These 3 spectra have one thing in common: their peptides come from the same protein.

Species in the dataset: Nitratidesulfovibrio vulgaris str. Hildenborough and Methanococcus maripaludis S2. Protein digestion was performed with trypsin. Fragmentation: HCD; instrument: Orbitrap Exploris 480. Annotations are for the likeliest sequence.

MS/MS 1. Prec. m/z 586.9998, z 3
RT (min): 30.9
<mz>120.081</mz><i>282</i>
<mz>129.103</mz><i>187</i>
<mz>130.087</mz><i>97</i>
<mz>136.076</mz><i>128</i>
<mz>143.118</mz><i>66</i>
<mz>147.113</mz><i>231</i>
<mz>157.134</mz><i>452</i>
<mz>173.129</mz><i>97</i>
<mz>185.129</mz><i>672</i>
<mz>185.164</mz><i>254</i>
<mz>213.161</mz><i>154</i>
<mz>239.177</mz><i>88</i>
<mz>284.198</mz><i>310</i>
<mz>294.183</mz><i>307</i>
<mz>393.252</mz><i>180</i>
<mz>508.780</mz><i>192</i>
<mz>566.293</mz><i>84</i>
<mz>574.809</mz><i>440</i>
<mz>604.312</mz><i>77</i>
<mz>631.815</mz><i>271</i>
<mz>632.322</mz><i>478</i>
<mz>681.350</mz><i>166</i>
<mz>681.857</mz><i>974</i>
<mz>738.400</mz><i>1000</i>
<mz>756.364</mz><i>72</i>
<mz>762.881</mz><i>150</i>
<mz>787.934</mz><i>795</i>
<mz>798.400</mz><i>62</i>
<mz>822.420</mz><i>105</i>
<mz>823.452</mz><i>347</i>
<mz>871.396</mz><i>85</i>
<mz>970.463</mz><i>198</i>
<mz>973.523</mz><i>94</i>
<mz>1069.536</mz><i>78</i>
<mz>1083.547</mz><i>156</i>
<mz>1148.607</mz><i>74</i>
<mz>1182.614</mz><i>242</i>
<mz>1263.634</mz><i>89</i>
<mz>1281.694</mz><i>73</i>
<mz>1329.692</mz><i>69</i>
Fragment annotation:
ion	m/z
y1+ +K	147.113
y2+ +F	294.183
y3+ +V	393.252
y11+	1148.607
y11++	574.809
y12+ +D	1263.634
y12++	632.322
y13++ +V	681.857
y14++ +L	738.400
y15++ +V	787.934
y16++ +A	823.452
b2+ +LA	185.129
b3+ +V	284.198
y1-H2O+	129.103
y1-NH3+	130.087
y9-H2O++	508.780
y11-NH3++	566.293
a2+	157.134
VL-CO internal	185.164
VL internal	213.161
Imm-F	120.081
First choice: LAVLVDGGVRDGVDVFK
Estimated probability: 99%
Not ruled out: none

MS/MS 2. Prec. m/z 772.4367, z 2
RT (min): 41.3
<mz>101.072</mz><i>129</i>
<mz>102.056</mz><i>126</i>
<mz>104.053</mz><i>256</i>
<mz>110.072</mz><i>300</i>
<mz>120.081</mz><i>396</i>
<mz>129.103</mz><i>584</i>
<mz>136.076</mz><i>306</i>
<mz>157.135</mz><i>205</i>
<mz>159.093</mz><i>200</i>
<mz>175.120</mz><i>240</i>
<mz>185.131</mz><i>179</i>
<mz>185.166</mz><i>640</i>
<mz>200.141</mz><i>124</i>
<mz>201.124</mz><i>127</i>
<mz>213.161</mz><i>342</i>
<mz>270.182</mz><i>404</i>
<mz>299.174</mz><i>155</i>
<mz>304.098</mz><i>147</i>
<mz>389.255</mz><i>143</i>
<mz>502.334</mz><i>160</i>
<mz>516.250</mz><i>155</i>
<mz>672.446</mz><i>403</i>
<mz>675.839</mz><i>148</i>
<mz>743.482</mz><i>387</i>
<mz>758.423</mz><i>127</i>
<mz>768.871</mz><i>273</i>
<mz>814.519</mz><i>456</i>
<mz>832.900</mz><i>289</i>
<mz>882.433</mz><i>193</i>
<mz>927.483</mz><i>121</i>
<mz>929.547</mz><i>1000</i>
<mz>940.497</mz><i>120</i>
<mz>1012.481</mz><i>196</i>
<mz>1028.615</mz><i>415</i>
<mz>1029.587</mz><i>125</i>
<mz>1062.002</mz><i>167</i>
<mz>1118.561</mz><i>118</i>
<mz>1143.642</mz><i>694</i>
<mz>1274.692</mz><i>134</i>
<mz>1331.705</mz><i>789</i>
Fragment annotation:
ion	m/z
y1+ +R	175.120
y3+ +TL	389.255
y4+ +I	502.334
y6+ +GL	672.446
y7+ +A	743.482
y8+ +A	814.519
y9+ +D	929.547
y10+ +V	1028.615
y11+ +D	1143.642
y12+ +M	1274.692
y13+ +G	1331.705
b2+ +VL	213.161
b3+ +G	270.182
b5+ +MD	516.250
a2+	185.166
GMD internal	304.098
Imm-M	104.053
First choice: VLGMDVDAAGLITLR
Estimated probability: 99%
Not ruled out: none

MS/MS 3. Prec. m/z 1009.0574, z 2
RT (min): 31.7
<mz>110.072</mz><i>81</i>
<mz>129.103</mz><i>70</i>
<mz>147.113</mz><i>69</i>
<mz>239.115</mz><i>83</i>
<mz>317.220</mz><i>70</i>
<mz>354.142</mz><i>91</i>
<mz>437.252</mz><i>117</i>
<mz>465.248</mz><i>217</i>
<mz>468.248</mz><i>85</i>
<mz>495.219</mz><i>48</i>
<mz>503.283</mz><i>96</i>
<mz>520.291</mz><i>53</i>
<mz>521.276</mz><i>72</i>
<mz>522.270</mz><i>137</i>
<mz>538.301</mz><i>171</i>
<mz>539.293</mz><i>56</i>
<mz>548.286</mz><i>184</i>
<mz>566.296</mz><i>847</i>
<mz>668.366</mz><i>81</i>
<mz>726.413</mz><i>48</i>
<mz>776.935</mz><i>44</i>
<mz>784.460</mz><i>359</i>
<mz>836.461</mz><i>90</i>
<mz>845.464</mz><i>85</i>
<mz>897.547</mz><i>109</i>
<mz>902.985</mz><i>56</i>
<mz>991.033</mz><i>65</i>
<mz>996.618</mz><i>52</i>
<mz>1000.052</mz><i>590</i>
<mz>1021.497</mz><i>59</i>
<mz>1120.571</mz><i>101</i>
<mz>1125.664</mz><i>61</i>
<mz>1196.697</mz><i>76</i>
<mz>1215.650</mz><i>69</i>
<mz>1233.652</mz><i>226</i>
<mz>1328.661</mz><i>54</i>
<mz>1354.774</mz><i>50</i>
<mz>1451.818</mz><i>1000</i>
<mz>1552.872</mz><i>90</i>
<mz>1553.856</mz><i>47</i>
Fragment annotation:
ion	m/z
y1+ +K	147.113
y3+ +AV	317.220
y5+ +AD	503.283
y8+ +PAI	784.460
y9+ +L	897.547
y10+ +V	996.618
y11+ +E	1125.664
y12+ +A	1196.697
y14+ +GT	1354.774
y15+ +P	1451.818
y15++	726.413
y16+ +T	1552.872
y16++	776.935
y17++ +H	845.464
y18++ +D	902.985
b4+	465.248
b5+ +T	566.296
b10+	1021.497
b11+ +V	1120.571
b12+ +L	1233.652
y1-H2O+	129.103
y17-H2O++	836.461
b5-H2O+	548.286
b12-H2O+	1215.650
a4+	437.252
a5+	538.301
precursor-H2O++	1000.052
HT internal	239.115
DHT internal	354.142
PAIAD internal	468.248
Imm-H	110.072
First choice: VLDHTPGTAEVLPAIADAVK
Estimated probability: 99%
Not ruled out: none

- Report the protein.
  Dehydrogenase, FMN-dependent family (DVU_2784, Q727S1, Nitratidesulfovibrio vulgaris).

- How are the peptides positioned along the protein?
  VLGMDVDAAGLITLR (168-182), VLDHTPGTAEVLPAIADAVK (241-260), LAVLVDGGVRDGVDVFK (263-279).

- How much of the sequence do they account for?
  15% of the protein: 52 of 341 residues.